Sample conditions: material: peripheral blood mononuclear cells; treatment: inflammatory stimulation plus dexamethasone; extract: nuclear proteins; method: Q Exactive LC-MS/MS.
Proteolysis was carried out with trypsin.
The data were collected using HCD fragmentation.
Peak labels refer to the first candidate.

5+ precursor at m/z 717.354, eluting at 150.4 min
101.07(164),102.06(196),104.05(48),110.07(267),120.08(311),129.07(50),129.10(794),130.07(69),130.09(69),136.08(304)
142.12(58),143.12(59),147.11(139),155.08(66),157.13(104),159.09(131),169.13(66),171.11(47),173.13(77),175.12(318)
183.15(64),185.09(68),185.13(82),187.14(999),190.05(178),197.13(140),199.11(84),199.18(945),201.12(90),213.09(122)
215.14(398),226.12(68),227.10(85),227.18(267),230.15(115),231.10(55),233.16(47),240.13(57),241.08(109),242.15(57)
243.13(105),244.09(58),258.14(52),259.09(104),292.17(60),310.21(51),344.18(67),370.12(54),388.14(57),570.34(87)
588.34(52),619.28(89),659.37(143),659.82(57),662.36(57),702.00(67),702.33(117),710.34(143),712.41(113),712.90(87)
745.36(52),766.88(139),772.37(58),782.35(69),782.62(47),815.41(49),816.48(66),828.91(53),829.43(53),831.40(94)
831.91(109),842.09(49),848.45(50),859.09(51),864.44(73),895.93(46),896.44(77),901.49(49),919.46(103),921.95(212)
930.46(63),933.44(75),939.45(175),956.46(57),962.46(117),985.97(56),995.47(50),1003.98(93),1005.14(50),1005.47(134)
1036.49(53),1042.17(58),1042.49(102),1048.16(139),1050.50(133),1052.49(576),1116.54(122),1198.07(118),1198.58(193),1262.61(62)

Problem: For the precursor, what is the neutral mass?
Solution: First m/z − 1.00728, then × 5: 3581.734 Da.

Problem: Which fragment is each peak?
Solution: 102.06 [imm. E]; 104.05 [imm. M]; 110.07 [imm. H]; 120.08 [imm. F]; 136.08 [imm. Y]; 175.12 [y1]; 199.18 [a2]; 227.18 [b2]; 310.21 [b3-H2O]; 344.18 [internal TLE]; 370.12 [internal EEE-H2O]; 388.14 [internal EEE]; 619.28 [y4]; 659.82 [y10(2+)]; 702.00 [y17(3+)]; 702.33 [y17(3+) iso1]; 710.34 [y11(2+)]; 766.88 [y12(2+)]; 831.40 [y13(2+)]; 831.91 [y13(2+) iso1]; 895.93 [y14(2+)]; 896.44 [p(4+)]; 930.46 [y15-H2O(2+)]; 939.45 [y15(2+)]; 962.46 [y7]; 995.47 [y16-NH3(2+)]; 1003.98 [y16(2+)]; 1005.14 [y24(3+)]; 1005.47 [y24(3+) iso1]; 1048.16 [y25(3+)]; 1052.49 [y17(2+)]; 1116.54 [y18(2+)]; 1198.07 [y19(2+)]; 1198.58 [y19(2+) iso1]

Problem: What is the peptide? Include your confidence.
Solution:
1. LITLEEEMTKYKPESEELTAERITEFC[Carbamidomethyl]HR (prob. 0.99)

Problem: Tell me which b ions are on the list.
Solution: b2.